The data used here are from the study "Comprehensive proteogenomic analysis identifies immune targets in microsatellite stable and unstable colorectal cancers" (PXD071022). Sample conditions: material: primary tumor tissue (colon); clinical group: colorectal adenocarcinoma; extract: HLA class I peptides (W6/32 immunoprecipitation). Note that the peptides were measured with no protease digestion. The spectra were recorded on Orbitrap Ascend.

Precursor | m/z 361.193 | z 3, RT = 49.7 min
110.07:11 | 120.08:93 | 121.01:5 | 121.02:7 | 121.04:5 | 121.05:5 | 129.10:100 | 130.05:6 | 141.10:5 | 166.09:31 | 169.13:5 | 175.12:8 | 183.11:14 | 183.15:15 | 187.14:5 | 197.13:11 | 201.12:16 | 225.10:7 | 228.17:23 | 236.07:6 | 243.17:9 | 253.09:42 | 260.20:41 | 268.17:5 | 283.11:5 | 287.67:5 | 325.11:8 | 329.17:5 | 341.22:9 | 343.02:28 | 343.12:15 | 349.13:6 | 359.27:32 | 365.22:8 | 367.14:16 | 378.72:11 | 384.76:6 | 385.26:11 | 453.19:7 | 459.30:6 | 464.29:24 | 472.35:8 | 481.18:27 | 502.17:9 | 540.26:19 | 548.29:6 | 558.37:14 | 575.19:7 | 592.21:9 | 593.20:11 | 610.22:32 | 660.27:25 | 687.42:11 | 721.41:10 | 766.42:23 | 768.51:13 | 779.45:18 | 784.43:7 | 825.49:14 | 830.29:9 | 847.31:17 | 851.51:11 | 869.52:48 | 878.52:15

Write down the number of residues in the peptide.
Number of residues: 9.

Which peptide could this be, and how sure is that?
{"DHNNEIVKI": "99%"}

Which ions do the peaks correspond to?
{"y2": 260.20, "y3": 359.27, "y4": 472.35, "b2": 253.09, "b3": 367.14, "b4": 481.18, "b5": 610.22, "y2-NH3": 243.17, "b3-H2O": 349.13, "b5-H2O": 592.21, "b5-NH3": 593.20, "a2": 225.10, "a4": 453.19, "immonium H": 110.07}

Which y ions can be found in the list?
y2, y3 and y4.

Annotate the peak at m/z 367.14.
It is b3 at m/z 367.14: the first 3 residues (DHN), charge 1+.

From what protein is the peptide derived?
Ras GTPase-activating-like protein IQGAP2 (IQGAP2, Q13576), residues 749 to 757.